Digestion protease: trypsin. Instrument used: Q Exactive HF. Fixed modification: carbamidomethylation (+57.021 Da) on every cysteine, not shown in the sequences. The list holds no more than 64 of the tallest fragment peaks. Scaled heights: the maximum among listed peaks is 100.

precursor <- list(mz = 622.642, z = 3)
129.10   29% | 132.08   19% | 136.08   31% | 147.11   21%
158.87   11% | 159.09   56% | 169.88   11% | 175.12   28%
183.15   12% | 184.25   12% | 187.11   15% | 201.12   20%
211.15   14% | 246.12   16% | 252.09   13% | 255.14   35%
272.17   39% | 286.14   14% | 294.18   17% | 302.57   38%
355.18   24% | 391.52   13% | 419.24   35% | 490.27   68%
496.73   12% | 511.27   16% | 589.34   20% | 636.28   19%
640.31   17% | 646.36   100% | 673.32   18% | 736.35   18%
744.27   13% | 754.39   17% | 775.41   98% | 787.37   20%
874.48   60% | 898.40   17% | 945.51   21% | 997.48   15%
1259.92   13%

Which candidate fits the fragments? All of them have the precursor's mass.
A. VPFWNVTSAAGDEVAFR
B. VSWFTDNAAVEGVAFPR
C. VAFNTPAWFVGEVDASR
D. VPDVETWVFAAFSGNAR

Best fit: B

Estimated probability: 99%
Ion assignments:
- imm(W), 159.09
- y1, 175.12
- b2, 187.11
- y2-17, 255.14
- y2, 272.17
- int VEG, 286.14
- b3-18, 355.18
- y3, 419.24
- y4, 490.27
- y5, 589.34
- y6, 646.36
- y7, 775.41
- y8, 874.48
- y9, 945.51